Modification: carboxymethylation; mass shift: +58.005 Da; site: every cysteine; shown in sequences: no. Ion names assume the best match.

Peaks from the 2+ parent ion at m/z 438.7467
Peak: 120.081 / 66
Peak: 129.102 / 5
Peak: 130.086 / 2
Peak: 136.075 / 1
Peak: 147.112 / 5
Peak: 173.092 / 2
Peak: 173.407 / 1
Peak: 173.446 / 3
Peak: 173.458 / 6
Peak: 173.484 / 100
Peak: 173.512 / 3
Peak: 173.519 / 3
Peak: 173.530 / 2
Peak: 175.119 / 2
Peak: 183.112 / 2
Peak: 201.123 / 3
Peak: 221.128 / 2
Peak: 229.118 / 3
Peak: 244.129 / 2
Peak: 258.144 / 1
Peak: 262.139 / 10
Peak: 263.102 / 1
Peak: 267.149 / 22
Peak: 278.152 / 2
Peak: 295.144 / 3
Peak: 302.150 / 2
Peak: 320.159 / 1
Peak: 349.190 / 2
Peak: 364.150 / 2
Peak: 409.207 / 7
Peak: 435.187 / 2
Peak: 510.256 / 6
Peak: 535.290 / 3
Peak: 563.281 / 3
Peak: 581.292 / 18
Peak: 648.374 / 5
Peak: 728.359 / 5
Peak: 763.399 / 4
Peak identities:
y1+ +K: 147.112
y2+ +M: 278.152
y3+ +A: 349.190
y5+ +SV: 535.290
y6+ +L: 648.374
y7+ +D: 763.399
b2+ +ID: 229.118
y1-H2O+: 129.102
y1-NH3+: 130.086
a2+: 201.123
Match: IDLSVAMK
ID confidence: 90%
Modifications: none
Formula: C38H69N9O12S
Error: +0.2 ppm
Cleavages seen: 6 of 7
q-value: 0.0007
Probably mixed in: FFATFDK [z=2] - y2+ 262.139, b2+ 295.144, y3+ 409.207, y4+ 510.256, y5+ 581.292, y6+ 728.359

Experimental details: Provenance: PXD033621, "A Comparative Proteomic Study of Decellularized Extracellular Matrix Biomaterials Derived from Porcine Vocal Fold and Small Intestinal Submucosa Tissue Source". The material is from Sus scrofa. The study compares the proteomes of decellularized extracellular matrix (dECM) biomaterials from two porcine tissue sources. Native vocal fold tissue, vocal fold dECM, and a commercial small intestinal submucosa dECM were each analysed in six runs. Recorded for this sample: material: vocal fold; treatment: decellularized. The protease used was trypsin. Measurements were performed with Orbitrap Fusion as the instrument.